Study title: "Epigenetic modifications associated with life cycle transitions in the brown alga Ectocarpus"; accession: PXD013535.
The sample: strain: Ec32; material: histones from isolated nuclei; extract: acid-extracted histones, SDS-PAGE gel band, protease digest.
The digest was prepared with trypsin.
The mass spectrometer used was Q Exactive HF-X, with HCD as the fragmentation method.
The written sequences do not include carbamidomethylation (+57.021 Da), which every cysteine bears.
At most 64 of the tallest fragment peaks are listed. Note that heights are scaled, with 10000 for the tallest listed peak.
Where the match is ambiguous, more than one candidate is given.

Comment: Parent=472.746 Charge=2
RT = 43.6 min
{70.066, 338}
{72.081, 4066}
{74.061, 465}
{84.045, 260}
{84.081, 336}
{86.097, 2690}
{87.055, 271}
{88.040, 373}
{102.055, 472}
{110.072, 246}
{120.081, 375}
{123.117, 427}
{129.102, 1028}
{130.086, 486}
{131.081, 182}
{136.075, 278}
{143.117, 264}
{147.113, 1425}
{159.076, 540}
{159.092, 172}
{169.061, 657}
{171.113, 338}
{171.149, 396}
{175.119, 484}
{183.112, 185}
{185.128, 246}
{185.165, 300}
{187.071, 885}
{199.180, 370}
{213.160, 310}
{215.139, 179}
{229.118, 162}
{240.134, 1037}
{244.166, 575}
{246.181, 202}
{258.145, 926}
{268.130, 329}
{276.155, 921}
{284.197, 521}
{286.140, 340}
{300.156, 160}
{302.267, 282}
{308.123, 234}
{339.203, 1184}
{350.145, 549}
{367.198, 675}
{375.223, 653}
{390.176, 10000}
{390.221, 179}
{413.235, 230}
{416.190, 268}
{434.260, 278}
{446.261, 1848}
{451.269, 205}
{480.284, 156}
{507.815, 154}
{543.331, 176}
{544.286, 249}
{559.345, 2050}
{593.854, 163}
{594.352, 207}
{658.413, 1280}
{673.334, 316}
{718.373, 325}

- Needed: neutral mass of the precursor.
  It is 943.477 Da, since (m/z − 1.00728) × 2 gives that value.

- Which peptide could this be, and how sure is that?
  TGLEWNPK (very strong, 99%)

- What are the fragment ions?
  [(147.11, "y1"), (244.17, "y2"), (544.29, "y4"), (673.33, "y5"), (159.08, "b2"), (129.10, "y1-H2O"), (130.09, "y1-NH3"), (74.06, "a1"), (131.08, "a2"), (70.07, "Imm-P"), (84.05, "Imm-E-H2O"), (84.08, "Imm-K-NH3"), (86.10, "Imm-L/I"), (87.06, "Imm-N"), (102.06, "Imm-E"), (159.09, "Imm-W")]
Likely co-fragmented peptide: EGVVLAVEK, 2+, precursor 472.28. Ions: b2 187.07, y2 276.16, b3 286.14, y3 375.22, y4 446.26, y5 559.35, y6 658.41